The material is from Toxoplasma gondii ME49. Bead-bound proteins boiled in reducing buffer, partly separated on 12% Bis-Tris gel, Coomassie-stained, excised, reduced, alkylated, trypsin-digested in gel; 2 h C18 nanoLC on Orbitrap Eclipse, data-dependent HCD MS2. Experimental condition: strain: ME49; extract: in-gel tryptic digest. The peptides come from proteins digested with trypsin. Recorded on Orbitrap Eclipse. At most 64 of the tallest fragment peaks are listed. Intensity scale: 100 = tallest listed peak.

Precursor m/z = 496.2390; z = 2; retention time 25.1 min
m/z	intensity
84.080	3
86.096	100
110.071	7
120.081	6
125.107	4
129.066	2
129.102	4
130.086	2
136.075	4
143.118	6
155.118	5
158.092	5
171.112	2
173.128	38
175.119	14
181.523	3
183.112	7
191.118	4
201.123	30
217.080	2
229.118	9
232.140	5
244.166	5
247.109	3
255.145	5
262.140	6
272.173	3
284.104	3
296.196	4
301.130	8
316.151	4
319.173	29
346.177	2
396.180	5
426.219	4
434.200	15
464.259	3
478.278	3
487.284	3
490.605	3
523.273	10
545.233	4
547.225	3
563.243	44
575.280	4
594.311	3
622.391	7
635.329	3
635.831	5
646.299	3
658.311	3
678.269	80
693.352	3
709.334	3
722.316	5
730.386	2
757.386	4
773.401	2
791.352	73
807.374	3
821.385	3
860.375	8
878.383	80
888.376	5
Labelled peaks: 86.096: imm. L/I | 158.092: y1-NH3+ | 173.128: a2+ | 175.119: y1+ | 183.112: b2-H2O+ | 201.123: b2+ | 229.118: int LD | 232.140: y2+ | 296.196: b3-H2O+ | 316.151: int SLD | 319.173: y3+ | 396.180: y7++ | 434.200: y4+ | 545.233: y5-H2O+ | 563.243: y5+ | 678.269: y6+ | 791.352: y7+ | 860.375: y8-H2O+ | 878.383: y8+
Match: LSLDEDSGR, 0.99
Formula: C39H66N12O18
Theoretical neutral mass: 990.4618 Da
Precursor error: +1.7 ppm
Matched intensity: 76%
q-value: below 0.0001
From protein: Signal recognition particle subunit SRP72 (TGME49_275802, S8GJ89)
Species: Toxoplasma gondii
Observed mass: 990.463 Da
Residues whose order the peaks leave open: none